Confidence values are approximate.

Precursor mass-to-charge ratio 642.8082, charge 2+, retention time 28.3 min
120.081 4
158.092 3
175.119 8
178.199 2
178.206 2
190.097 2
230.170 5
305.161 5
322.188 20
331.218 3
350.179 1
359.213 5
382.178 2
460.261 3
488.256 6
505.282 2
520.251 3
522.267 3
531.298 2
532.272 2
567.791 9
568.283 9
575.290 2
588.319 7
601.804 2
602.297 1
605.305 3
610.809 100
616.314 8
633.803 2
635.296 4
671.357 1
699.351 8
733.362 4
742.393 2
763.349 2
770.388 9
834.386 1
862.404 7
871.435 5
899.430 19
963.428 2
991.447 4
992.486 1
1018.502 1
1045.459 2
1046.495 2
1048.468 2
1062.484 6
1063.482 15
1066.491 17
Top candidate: (tmt)-EEQM(ox)AEFR [99%]
Mods: a TMT 6/10/11-plex tag on the N-terminus and oxidation on M4 | Precursor error: -0.0 ppm | Share of listed intensity explained: 70% | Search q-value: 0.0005 | From protein: Tryptophan 2,3-dioxygenase (Tdo2, P48776) | Residues: 251-258 | Species: Mus musculus | Order not shown by the fragments: none
Peak annotations:
- y1, 175.119
- y2, 322.188
- y4, 522.267
- b1, 359.213
- b2, 488.256
- b3, 616.314
- b4, 763.349
- b5, 834.386
- b6, 963.428
- y1-NH3, 158.092
- y2-NH3, 305.161
- y5-CH4SO, 605.305
- y6-CH4SO, 733.362
- y7-CH4SO, 862.404
- b4-CH4SO, 699.351
- b5-CH4SO, 770.388
- b6-CH4SO, 899.430
- b7-CH4SO, 1046.495
- a1, 331.218
- a2, 460.261
- a3, 588.319
- prec-CH4SO++, 610.809
- prec-H2O++, 633.803
- F immonium, 120.081
- cleaved tag, 230.170

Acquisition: Origin (species): Mus musculus. Recorded for this sample: run type: fraction series; material: liver; genotype: Hlcs floxed; time: 24 h fasted; tmt mix: eGFP-injected control and iCre-injected Hlcs liver knockout; fraction: 22. Proteins were proteolysed with trypsin. Instrument and fragmentation method: Orbitrap Fusion Lumos, HCD.